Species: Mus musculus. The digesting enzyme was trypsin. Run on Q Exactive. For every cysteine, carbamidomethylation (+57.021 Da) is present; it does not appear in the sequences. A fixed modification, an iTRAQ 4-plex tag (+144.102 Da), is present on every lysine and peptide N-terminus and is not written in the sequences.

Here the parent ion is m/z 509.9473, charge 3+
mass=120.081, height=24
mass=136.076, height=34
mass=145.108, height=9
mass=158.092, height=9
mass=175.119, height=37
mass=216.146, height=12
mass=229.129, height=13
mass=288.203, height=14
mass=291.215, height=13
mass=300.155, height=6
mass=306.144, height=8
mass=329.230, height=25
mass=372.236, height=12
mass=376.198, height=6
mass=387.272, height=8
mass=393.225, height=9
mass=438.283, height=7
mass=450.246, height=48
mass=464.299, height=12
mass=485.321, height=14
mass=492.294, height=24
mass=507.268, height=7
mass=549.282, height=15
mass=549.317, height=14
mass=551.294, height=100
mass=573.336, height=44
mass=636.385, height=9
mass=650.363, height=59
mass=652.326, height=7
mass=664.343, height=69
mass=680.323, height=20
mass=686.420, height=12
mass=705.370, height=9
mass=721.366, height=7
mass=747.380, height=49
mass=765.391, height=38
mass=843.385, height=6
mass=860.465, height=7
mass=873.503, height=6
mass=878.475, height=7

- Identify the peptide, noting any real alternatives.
  ALYGDTLVTGFAR (99%)

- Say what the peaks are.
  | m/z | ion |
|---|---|
| 175.119 | y1 |
| 393.225 | y3 |
| 450.246 | y4 |
| 551.294 | y5 |
| 650.363 | y6 |
| 216.146 | b1 |
| 329.230 | b2 |
| 492.294 | b3 |
| 549.317 | b4 |
| 664.343 | b5 |
| 765.391 | b6 |
| 878.475 | b7 |
| 158.092 | y1-NH3 |
| 229.129 | y2-NH3 |
| 376.198 | y3-NH3 |
| 747.380 | b6-H2O |
| 860.465 | b7-H2O |
| 464.299 | a3 |
| 306.144 | int TGF |
| 120.081 | imm. F |
| 136.076 | imm. Y |
| 145.108 | tag ion |

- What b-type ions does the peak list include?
  b1, b2, b3, b4, b5, b6 and b7.